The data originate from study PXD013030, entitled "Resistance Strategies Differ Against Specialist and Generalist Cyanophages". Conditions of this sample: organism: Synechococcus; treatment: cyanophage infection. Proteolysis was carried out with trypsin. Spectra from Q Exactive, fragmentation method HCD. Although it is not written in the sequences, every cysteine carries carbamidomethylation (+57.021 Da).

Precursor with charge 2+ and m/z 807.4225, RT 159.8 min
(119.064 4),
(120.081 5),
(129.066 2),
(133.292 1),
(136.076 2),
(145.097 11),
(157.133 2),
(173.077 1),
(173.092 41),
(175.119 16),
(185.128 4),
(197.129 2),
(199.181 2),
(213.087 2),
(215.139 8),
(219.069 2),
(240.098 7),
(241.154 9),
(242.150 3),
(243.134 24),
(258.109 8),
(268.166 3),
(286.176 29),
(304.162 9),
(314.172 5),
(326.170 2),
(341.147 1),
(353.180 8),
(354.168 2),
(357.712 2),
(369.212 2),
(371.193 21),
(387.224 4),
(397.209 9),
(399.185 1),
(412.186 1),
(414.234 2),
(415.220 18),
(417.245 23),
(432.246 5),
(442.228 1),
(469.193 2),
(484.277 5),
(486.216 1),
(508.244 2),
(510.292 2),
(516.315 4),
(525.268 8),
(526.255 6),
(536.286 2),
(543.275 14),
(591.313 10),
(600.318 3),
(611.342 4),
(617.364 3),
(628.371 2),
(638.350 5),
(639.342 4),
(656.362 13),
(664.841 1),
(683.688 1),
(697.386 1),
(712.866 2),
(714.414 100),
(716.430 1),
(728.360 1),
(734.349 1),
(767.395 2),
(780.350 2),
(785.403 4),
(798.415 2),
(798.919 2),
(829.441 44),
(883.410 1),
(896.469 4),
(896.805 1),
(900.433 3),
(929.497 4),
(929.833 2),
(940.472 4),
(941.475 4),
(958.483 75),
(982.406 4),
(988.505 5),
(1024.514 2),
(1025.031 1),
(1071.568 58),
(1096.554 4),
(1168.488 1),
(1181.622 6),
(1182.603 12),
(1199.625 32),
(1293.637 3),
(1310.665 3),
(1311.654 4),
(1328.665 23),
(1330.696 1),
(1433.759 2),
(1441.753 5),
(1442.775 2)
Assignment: TALEQLEDPTVLER (99%)
Modified residues: none; Formula: C69H116N18O26; Precursor mass error: -0.2 ppm; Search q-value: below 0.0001; Order not fixed by the main ion series: T1-A2
Explained peaks:
m/z 145.097: a2
m/z 157.133: int AL-CO
m/z 173.092: b2
m/z 175.119: y1
m/z 185.128: int AL
m/z 213.087: int DP
m/z 215.139: int LE-CO
m/z 240.098: int EQ-H2O
m/z 242.150: int QL
m/z 243.134: int LE
m/z 258.109: int EQ
m/z 268.166: b3-H2O
m/z 286.176: b3
m/z 304.162: y2
m/z 314.172: int ALE
m/z 353.180: int LEQ-H2O
m/z 371.193: int LEQ
m/z 387.224: a4
m/z 397.209: b4-H2O
m/z 415.220: b4
m/z 417.245: y3
m/z 442.228: int ALEQ
m/z 484.277: int LEQL
m/z 486.216: int QLED
m/z 516.315: y4
m/z 525.268: b5-H2O
m/z 526.255: b5-NH3
m/z 536.286: y9++
m/z 543.275: b5
m/z 591.313: y10-H2O++
m/z 600.318: y10++
m/z 617.364: y5
m/z 628.371: a6
m/z 638.350: b6-H2O
m/z 639.342: b6-NH3
m/z 656.362: b6
m/z 664.841: y11++
m/z 697.386: y6-NH3
m/z 712.866: y12-NH3++
m/z 714.414: y6
m/z 767.395: b7-H2O
m/z 785.403: b7
m/z 798.415: prec-H2O++
m/z 798.919: prec-H2O++ isotope
m/z 829.441: y7
m/z 883.410: b8-NH3
m/z 900.433: b8
m/z 940.472: y8-H2O
m/z 941.475: y8-H2O isotope
m/z 958.483: y8
m/z 1071.568: y9
m/z 1181.622: y10-H2O
m/z 1182.603: y10-NH3
m/z 1199.625: y10
m/z 1311.654: y11-NH3
m/z 1328.665: y11
m/z 1441.753: y12